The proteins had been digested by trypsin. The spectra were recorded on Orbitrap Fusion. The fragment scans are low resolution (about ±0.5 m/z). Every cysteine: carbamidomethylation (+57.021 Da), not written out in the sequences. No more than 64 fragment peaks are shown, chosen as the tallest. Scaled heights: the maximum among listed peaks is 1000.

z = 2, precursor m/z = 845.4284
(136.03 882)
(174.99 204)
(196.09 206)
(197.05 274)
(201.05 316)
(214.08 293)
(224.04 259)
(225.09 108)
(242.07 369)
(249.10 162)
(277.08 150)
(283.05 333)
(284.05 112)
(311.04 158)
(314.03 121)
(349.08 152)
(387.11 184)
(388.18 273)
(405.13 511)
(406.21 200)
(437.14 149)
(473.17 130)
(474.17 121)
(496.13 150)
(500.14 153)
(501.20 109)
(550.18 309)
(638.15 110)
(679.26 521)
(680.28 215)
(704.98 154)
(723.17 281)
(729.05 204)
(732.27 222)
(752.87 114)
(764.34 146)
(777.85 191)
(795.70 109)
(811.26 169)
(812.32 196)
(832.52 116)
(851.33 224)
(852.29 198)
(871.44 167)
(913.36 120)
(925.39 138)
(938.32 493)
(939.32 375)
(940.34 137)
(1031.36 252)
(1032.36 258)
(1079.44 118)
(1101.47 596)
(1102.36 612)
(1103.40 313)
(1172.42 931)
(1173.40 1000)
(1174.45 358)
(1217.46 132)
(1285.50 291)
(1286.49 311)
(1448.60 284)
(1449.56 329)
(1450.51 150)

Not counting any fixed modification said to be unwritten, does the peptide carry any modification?
No, none.

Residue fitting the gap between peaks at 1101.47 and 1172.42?
The separation is 70.95, consistent with alanine (A) at residue mass 71.04.

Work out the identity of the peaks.
| m/z | ion |
|---|---|
| 136.03 | imm. Y |
| 174.99 | y(1) |
| 214.08 | a(2) |
| 224.04 | b(2)-H2O |
| 242.07 | b(2) |
| 387.11 | b(3)-H2O |
| 388.18 | b(3)-NH3 |
| 405.13 | b(3) |
| 437.14 | y(3) |
| 500.14 | b(4)-H2O |
| 550.18 | y(4) |
| 679.26 | y(5) |
| 680.28 | y(5) iso1 |
| 851.33 | y(7) |
| 938.32 | y(8) |
| 939.32 | y(8) iso1 |
| 1101.47 | y(9) |
| 1172.42 | y(10) |
| 1285.50 | y(11) |
| 1448.60 | y(12) |

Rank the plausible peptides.
#1 QLYIAYSGDELYVR 99%

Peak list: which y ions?
y1, y3, y4, y5, y7, y8, y9, y10, y11 and y12.

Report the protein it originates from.
Transglutaminase-like (Tery_1534, Q115K9), residues 213 to 226.

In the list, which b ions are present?
b2 and b3.

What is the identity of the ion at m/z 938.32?
Ion y(8) is the peak at m/z 938.32: the last 8 residues (SGDELYVR), charge 1+.